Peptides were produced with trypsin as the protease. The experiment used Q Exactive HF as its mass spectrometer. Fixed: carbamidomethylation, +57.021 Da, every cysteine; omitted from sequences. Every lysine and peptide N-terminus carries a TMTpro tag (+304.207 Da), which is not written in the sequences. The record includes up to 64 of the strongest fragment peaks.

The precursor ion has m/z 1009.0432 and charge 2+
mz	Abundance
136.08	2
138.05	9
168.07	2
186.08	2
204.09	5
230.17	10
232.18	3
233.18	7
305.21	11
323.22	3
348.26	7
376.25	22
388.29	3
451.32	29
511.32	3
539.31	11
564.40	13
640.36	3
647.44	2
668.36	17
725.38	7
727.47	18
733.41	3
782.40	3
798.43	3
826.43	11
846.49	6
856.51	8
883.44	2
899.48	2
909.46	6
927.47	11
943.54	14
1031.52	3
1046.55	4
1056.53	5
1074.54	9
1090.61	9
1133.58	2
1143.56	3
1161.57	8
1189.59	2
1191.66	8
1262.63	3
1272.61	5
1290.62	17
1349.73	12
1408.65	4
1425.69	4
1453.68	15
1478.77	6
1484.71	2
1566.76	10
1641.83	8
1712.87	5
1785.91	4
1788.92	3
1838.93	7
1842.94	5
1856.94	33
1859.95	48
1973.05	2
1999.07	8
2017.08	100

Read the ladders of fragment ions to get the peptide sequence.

The precursor is at m/z 1009.0432, its charge is 2+, and its neutral mass is 2016.072 Da.

Reading from the C-terminal end, the y series starts at water plus a proton (19.018):
y1 451.32: +432.30 = K(+304.21)
y2 564.40: +113.08 = L/I
y3 727.47: +163.07 = Y
y4 856.51: +129.04 = E
y5 943.54: +87.03 = S
y6 1090.61: +147.07 = F
y7 1191.66: +101.05 = T
y9 1349.73: +158.07 = a gap that could be A + S, or G + T
y10 1478.77: +129.04 = E
y11 1641.83: +163.06 = Y
From: last y ion; to: whole peptide (MH+); difference: 375.25 = A with the terminal +304.21

b ladder, starting at 1.007 for a proton, read from the N-terminus:
b1 376.25: +375.24 = A with the terminal +304.21
b2 539.31: +163.06 = Y
b3 668.36: +129.05 = E
b4 725.38: +57.02 = G
b5 826.43: +101.05 = T
b6 927.47: +101.04 = T
b7 1074.54: +147.07 = F
b8 1161.57: +87.03 = S
b9 1290.62: +129.05 = E
b10 1453.68: +163.06 = Y
b11 1566.76: +113.08 = L/I
Mass difference, last b ion to MH+ minus H2O: 432.31 = K(+304.21)

Matched peptide: AYEGTTFSEYLK. Calculated mass: 2016.070 Da. These steps cannot tell L from I.

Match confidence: 99%
Peak identities:
136.08 → imm. Y
305.21 → whole tag
348.26 → a1
376.25 → b1
451.32 → y1
511.32 → a2
539.31 → b2
564.40 → y2
640.36 → a3
668.36 → b3
725.38 → b4
727.47 → y3
798.43 → a5
826.43 → b5
856.51 → y4
899.48 → a6
909.46 → b6-18
927.47 → b6
943.54 → y5
1046.55 → a7
1056.53 → b7-18
1074.54 → b7
1090.61 → y6
1133.58 → a8
1143.56 → b8-18
1161.57 → b8
1191.66 → y7
1262.63 → a9
1272.61 → b9-18
1290.62 → b9
1349.73 → y9
1425.69 → a10
1453.68 → b10
1478.77 → y10
1566.76 → b11
1641.83 → y11
2017.08 → parent